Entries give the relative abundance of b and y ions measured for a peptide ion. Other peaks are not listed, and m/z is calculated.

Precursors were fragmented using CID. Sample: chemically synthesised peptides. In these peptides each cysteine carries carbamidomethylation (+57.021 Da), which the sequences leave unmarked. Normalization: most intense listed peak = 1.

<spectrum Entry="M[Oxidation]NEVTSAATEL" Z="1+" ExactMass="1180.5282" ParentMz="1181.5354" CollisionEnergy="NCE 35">
<mass_to_charge>391.128 490.197 591.298 678.276 692.346 749.313 791.415 820.351 920.457 921.398 1034.500 1050.441</mass_to_charge>
<intensity>0.01 0.07 0.07 0.05 0.13 0.20 0.06 0.40 0.01 0.32 0.02 1.00</intensity>
<annotation>"b3" "b4" "y6" "b6" "y7" "b7" "y8" "b8" "y9" "b9" "y10" "b10"</annotation>
</spectrum>

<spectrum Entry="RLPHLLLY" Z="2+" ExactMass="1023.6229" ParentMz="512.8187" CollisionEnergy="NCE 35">
<mass_to_charge>182.081 252.656 270.192 295.165 309.198 365.740 408.249 422.282 504.304 617.388 730.472 755.445 843.556</mass_to_charge>
<intensity>0.04 0.06 0.02 0.16 0.35 1.00 0.13 0.92 0.20 0.13 0.25 0.03 0.03</intensity>
<annotation>"y1" "b4++" "b2" "y2" "b5++" "b6++" "y3" "b7++" "b4" "b5" "b6" "y6" "b7"</annotation>
</spectrum>

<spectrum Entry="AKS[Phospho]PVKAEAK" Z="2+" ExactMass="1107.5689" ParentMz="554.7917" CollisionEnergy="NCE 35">
<mass_to_charge>200.139 218.150 347.193 367.138 418.230 446.220 455.226 464.190 481.739 519.273 546.325 563.259 645.393 691.354 742.446 762.391 891.434 909.444 962.471</mass_to_charge>
<intensity>0.24 0.20 0.02 0.05 0.10 0.02 0.07 0.01 0.04 0.08 1.00 0.02 0.01 0.06 0.36 0.02 0.26 0.09 0.06</intensity>
<annotation>"b2" "y2" "y3" "b3" "y4" "b8++" "y8++" "b4" "b9++" "y9++" "y5" "b5" "y6" "b6" "y7" "b7" "b8" "y8" "b9"</annotation>
</spectrum>

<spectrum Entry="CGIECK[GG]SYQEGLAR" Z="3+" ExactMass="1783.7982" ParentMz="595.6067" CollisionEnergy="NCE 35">
<mass_to_charge>175.119 218.059 246.156 273.156 331.143 337.185 359.240 416.262 418.717 431.681 460.186 462.233 475.197 545.304 556.729 583.302 620.217 620.758 663.317 673.363 685.279 713.790 727.838 770.332 784.380 805.851 812.891 836.426 862.355 923.458 949.387 1112.450 1240.509</mass_to_charge>
<intensity>0.04 0.09 0.12 0.03 0.35 0.08 0.10 0.72 0.17 0.05 0.28 0.06 0.06 0.88 0.44 1.00 0.25 0.25 0.47 0.68 0.23 0.20 0.37 0.14 0.30 0.12 0.06 0.37 0.06 0.16 0.22 0.06 0.02</intensity>
<annotation>"y1" "b2" "y2" "y5++" "b3" "y6++" "y3" "y4" "y7++" "b6++" "b4" "y8++" "b7++" "y5" "b8++" "y9++" "b5" "b9++" "y10++" "y6" "b10++" "b11++" "y11++" "b12++" "y12++" "b13++" "y13++" "y7" "b6" "y8" "b7" "b8" "b9"</annotation>
</spectrum>

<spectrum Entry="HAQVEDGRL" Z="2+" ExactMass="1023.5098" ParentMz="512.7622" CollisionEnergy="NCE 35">
<mass_to_charge>209.103 337.162 345.224 436.230 444.233 447.215 460.251 565.273 589.294 680.300 688.362 737.321 816.421 887.458 893.422</mass_to_charge>
<intensity>0.53 0.11 1.00 0.18 0.05 0.38 0.32 0.12 0.27 0.67 0.41 0.02 0.88 0.39 0.02</intensity>
<annotation>"b2" "b3" "y3" "b4" "y8++" "b8++" "y4" "b5" "y5" "b6" "y6" "b7" "y7" "y8" "b8"</annotation>
</spectrum>

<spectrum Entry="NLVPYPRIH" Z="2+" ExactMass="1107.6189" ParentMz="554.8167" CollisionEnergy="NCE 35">
<mass_to_charge>228.134 327.203 391.719 424.255 441.253 477.282 497.795 522.315 685.378 782.431 881.499 953.557 994.583</mass_to_charge>
<intensity>0.15 0.42 0.07 0.02 0.15 0.06 0.04 0.07 0.02 1.00 0.03 0.02 0.01</intensity>
<annotation>"b2" "b3" "y6++" "b4" "y7++" "b8++" "y8++" "y4" "y5" "y6" "y7" "b8" "y8"</annotation>
</spectrum>